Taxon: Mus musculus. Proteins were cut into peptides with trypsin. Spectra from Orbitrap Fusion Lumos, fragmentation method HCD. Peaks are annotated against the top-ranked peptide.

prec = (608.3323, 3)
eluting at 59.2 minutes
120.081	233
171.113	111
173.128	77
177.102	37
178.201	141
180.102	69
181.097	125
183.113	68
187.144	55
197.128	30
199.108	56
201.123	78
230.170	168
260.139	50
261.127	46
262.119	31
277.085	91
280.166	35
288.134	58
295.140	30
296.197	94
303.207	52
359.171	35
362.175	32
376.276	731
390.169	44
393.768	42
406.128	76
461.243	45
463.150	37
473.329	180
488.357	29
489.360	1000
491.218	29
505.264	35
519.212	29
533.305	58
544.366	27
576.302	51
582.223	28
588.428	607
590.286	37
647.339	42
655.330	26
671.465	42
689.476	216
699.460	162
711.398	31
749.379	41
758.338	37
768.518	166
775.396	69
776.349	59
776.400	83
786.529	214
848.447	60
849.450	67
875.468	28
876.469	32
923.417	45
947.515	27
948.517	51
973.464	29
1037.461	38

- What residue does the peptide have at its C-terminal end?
  Lysine, symbol K.

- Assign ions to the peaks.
    376.28 y1 +K[+229.1629]
  489.36 y2 +I
  588.43 y3 +V
  689.48 y4 +T
  786.53 y5 +P
  393.77 y5++
  201.12 b2 +VT
  461.24 b4 +LM[+15.9949]
  590.29 b5 +E
  776.35 b7 +EG
  923.42 b8 +F
  1037.46 b9 +N
  671.47 y4-H2O
  768.52 y5-H2O
  183.11 b2-H2O
  296.20 b3-H2O
  655.33 b6-CH4SO
  758.34 b7-H2O
  973.46 b9-CH4SO
  173.13 a2
  171.11 PT-CO internal
  181.10 PT-H2O internal
  199.11 PT internal
  261.13 LM[+15.9949] internal
  262.12 FN internal
  277.09 M[+15.9949]E internal
  359.17 FNP internal
  362.18 TLM[+15.9949] internal
  390.17 LM[+15.9949]E internal
  406.13 M[+15.9949]EE internal
  463.15 M[+15.9949]EEG internal
  491.22 TLM[+15.9949]E internal
  519.21 LM[+15.9949]EE internal
  120.08 imm. F
  230.17 tag ion

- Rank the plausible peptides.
  1. VTLM[+15.9949]EEGFNPTVIK[+229.1629] (confidence 0.99)

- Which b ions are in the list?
  b2, b4, b5, b7, b8 and b9.

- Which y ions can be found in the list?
  y1, y2, y3, y4 and y5.

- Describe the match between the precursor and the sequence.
  That is an error of +0.1 ppm, since the calculated m/z is 608.3323.